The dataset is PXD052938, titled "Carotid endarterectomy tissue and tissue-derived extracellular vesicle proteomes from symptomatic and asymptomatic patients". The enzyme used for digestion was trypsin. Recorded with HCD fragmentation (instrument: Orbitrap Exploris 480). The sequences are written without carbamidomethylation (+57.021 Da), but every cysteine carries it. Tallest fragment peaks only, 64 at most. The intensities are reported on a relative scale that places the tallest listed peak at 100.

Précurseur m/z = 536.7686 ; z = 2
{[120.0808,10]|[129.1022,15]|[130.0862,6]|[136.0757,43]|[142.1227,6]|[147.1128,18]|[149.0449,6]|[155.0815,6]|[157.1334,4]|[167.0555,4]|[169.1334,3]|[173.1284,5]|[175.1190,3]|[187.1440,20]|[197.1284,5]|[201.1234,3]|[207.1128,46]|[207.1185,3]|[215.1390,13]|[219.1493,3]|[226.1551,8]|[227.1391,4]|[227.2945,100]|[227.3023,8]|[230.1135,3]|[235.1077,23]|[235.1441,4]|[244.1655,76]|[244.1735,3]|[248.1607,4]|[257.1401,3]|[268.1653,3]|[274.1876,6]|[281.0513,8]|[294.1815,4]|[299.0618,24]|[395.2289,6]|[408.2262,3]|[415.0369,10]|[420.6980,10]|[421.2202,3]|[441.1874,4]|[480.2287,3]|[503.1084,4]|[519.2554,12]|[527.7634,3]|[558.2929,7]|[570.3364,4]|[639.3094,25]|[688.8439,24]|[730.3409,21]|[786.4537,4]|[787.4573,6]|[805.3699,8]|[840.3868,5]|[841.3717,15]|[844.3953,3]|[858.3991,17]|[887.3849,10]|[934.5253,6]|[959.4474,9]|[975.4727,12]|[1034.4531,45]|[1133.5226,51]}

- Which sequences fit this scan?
  LTQGDYFTK, near certain

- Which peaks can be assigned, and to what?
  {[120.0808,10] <Imm-F>|[129.1022,15] <y1-H2O>|[130.0862,6] <y1-NH3>|[136.0757,43] <Imm-Y>|[142.1227,6] <unassigned>|[147.1128,18] <y1>|[149.0449,6] <unassigned>|[155.0815,6] <unassigned>|[157.1334,4] <unassigned>|[167.0555,4] <unassigned>|[169.1334,3] <unassigned>|[173.1284,5] <unassigned>|[175.1190,3] <unassigned>|[187.1440,20] <a2>|[197.1284,5] <b2-H2O>|[201.1234,3] <unassigned>|[207.1128,46] <unassigned>|[207.1185,3] <unassigned>|[215.1390,13] <b2>|[219.1493,3] <unassigned>|[226.1551,8] <unassigned>|[227.1391,4] <unassigned>|[227.2945,100] <unassigned>|[227.3023,8] <unassigned>|[230.1135,3] <unassigned>|[235.1077,23] <unassigned>|[235.1441,4] <unassigned>|[244.1655,76] <unassigned>|[244.1735,3] <unassigned>|[248.1607,4] <y2>|[257.1401,3] <unassigned>|[268.1653,3] <unassigned>|[274.1876,6] <unassigned>|[281.0513,8] <unassigned>|[294.1815,4] <unassigned>|[299.0618,24] <unassigned>|[395.2289,6] <y3>|[408.2262,3] <unassigned>|[415.0369,10] <unassigned>|[420.6980,10] <y7-H2O++>|[421.2202,3] <unassigned>|[441.1874,4] <unassigned>|[480.2287,3] <y8++>|[503.1084,4] <unassigned>|[519.2554,12] <unassigned>|[527.7634,3] <parent-H2O++>|[558.2929,7] <y4>|[570.3364,4] <unassigned>|[639.3094,25] <unassigned>|[688.8439,24] <unassigned>|[730.3409,21] <y6>|[786.4537,4] <unassigned>|[787.4573,6] <unassigned>|[805.3699,8] <unassigned>|[840.3868,5] <y7-H2O>|[841.3717,15] <y7-NH3>|[844.3953,3] <unassigned>|[858.3991,17] <y7>|[887.3849,10] <unassigned>|[934.5253,6] <unassigned>|[959.4474,9] <y8>|[975.4727,12] <unassigned>|[1034.4531,45] <unassigned>|[1133.5226,51] <unassigned>}

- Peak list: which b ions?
  b2.